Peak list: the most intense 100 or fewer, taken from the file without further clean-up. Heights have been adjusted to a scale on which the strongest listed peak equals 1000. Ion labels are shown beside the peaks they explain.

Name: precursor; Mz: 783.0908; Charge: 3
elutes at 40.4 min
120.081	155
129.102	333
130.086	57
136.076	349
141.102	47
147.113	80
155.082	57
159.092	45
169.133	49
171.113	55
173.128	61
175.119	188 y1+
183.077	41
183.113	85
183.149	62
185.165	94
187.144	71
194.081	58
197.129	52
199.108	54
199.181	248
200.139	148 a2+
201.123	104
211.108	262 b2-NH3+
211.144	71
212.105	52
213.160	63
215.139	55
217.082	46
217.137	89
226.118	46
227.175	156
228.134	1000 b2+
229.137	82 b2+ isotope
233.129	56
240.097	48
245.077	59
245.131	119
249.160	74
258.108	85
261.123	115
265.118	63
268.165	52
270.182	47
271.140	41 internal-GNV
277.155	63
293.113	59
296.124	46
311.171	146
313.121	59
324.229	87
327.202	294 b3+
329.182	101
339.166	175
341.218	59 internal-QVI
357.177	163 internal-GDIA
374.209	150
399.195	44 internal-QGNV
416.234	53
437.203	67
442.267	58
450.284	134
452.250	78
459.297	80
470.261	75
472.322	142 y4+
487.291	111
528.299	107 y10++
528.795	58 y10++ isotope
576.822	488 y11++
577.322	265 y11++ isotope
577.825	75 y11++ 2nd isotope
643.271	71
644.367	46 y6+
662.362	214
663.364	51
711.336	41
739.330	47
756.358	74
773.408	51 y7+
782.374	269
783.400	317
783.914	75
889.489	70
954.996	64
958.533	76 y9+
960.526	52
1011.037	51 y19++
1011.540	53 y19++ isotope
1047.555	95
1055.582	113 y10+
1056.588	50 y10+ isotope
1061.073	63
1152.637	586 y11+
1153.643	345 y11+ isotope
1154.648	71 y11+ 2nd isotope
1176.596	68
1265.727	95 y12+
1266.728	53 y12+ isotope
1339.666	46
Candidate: VQVIDEQGNVLPPGKEGDIAIR
Est. probability: 90%
Modifications: none | Molecular formula: C102H171N29O34 | Precursor mass error: -1.6 ppm | Explained intensity: 43% | Cleavages seen: 10 of 21 | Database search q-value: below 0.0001 | Source protein: Acyl-coenzyme A synthetase ACSM2, mitochondrial (Acsm2, Q8K0L3) | Organism: Mus musculus

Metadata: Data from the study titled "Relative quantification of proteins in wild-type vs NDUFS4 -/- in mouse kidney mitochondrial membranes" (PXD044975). Source species: Mus musculus. Conditions of this sample: material: kidney mitochondrial membranes; genotype: wild type; health: healthy; time: age 4-5 weeks. The peptides result from digestion with trypsin. Instrument = Q Exactive HF; fragmentation = HCD.